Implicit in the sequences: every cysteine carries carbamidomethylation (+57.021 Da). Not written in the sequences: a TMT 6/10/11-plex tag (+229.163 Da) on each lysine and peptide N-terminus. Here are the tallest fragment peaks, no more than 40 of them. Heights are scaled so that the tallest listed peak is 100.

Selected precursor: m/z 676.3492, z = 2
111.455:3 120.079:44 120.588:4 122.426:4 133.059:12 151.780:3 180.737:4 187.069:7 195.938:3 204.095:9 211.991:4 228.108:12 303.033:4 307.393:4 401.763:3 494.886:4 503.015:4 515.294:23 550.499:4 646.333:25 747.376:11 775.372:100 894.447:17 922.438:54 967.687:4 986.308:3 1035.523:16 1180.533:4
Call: EGVMEFLLAN
Match probability: 0.99
PTMs: only the fixed ones
Calculated mass: 1350.7056 Da
Error: -16.1 ppm
Share of listed intensity explained: 82%
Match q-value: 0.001
Protein match: NADH-ubiquinone oxidoreductase 75 kDa subunit, mitochondrial (Ndufs1, Q91VD9)
Taxon: Mus musculus
Measured neutral mass: 1350.684 Da
Peptide ends: one end was not made by the enzyme
Stretches of unproven order: E1-V3
Matched peaks:
111.455 3 ?
120.079 44 immonium F
120.588 4 ?
122.426 4 ?
133.059 12 y1
151.780 3 ?
180.737 4 ?
187.069 7 y2-NH3
195.938 3 ?
204.095 9 y2
211.991 4 ?
228.108 12 ?
303.033 4 ?
307.393 4 ?
401.763 3 ?
494.886 4 ?
503.015 4 ?
515.294 23 b3
550.499 4 ?
646.333 25 b4
747.376 11 a5
775.372 100 b5
894.447 17 a6
922.438 54 b6
967.687 4 ?
986.308 3 ?
1035.523 16 b7
1180.533 4 ?

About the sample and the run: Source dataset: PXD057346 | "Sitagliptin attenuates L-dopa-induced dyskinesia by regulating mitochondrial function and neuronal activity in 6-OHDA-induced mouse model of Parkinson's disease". The sample was sourced from Mus musculus. Conditions of this sample: run type: fraction series; material: striatum; mixed conditions: vehicle + L-dopa and sitagliptin + L-dopa; fraction: fraction 03. Proteins were cut into peptides with trypsin. Spectra from Orbitrap Exploris 240, fragmentation method HCD.